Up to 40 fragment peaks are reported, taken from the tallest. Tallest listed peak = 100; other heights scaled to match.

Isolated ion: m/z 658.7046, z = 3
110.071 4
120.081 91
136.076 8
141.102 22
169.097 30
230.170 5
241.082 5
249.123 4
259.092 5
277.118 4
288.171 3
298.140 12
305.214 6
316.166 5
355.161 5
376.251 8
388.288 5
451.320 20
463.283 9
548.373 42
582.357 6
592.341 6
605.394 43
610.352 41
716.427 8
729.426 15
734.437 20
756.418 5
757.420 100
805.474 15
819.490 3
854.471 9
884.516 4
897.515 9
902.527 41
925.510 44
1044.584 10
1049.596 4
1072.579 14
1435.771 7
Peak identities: 451.320 -> y1 +K[+304.2071], 548.373 -> y2 +P, 605.394 -> y3 +G, 734.437 -> y4 +E, 805.474 -> y5 +A, 902.527 -> y6 +P, 1049.596 -> y7 +F, 756.418 -> y11++, 376.251 -> b1 +[+304.2071]-A, 463.283 -> b2 +S, 610.352 -> b3 +F, 757.420 -> b4 +F, 854.471 -> b5 +P, 925.510 -> b6 +A, 1072.579 -> b7 +F, 716.427 -> y4-H2O, 884.516 -> y6-H2O, 592.341 -> b3-H2O, 582.357 -> a3, 729.426 -> a4, 897.515 -> a6, 1044.584 -> a7, 141.102 -> int. PA-CO, 169.097 -> int. PA, 298.140 -> int. PAE, 316.166 -> int. FPA, 355.161 -> int. PAEG, 120.081 -> imm. F, 305.214 -> tag ion
Peptide call: [+304.2071]-ASFFPAFPAEGPK[+304.2071], very high, 99%
Mods: a TMTpro tag on the N-terminus and a TMTpro tag on K13
Formula: C83[13C]14H142N16[15N]4O23
Theoretical neutral mass: 1973.0908 Da
Mass error: +0.6 ppm
Intensity explained: 92%
Source protein: Nuclear receptor co-repressor 2 (Ncor2, A0A0G2JU91)
Species: Rattus norvegicus

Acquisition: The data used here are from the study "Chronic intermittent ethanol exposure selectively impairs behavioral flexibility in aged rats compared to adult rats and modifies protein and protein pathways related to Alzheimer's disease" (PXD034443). organism=Rattus norvegicus. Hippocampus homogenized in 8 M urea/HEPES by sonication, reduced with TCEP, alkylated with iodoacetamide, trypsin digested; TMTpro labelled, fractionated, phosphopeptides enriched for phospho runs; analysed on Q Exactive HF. Protease: trypsin. Measured on Q Exactive HF.